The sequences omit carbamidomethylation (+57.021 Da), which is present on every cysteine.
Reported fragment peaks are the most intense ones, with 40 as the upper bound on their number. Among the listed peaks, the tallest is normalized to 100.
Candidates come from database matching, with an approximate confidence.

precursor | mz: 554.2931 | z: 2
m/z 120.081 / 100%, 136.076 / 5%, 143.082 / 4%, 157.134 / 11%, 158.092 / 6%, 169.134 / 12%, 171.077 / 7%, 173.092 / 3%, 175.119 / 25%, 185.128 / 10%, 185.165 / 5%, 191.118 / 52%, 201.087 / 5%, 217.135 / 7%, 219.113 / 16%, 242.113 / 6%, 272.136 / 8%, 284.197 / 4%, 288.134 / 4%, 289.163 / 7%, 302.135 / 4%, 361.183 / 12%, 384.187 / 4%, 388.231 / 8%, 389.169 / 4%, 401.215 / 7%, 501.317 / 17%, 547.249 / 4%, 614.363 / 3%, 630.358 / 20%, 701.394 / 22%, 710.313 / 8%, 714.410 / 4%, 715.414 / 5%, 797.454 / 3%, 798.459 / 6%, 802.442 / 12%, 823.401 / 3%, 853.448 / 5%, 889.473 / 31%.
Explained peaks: imm(F) 120.081; y1-NH3 158.092; internal TA 173.092; y1 175.119; a2 191.118; internal AE 201.087; b2 219.113; y2-NH3 272.136; b3-H2O 288.134; y2 289.163; internal TAE 302.135; y3 388.231; internal STAE 389.169; y4 501.317; y5 630.358; y6 701.394; y7 802.442; y8 889.473
Ranked matches:
1. AFSTAELVNR	near certain, 99%
Molecular formula: C48H78N14O16
Matched intensity: 72%
Observed mass: 1106.572 Da
Order not shown by the fragments: A1-F2

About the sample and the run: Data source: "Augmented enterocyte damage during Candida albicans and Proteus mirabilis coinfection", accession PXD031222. Species in the dataset: Candida albicans and Proteus mirabilis HI4320. The study asks why coinfection of enterocytes with Candida albicans and Proteus mirabilis causes more host cell damage than either microbe alone. For proteomics, P. mirabilis was grown in plain cell culture medium (KBM) or in Candida-conditioned KBM (CCM) for 5 h. Bacterial pellets (proteome) and supernatants (secretome) were analysed to compare hemolysin HpmA abundance. Recorded for this sample: strain: HI4320; medium: KBM cell culture medium; treatment: none (unconditioned medium); time: 5 h. Digestion was done with trypsin. MS instrument: Q Exactive HF.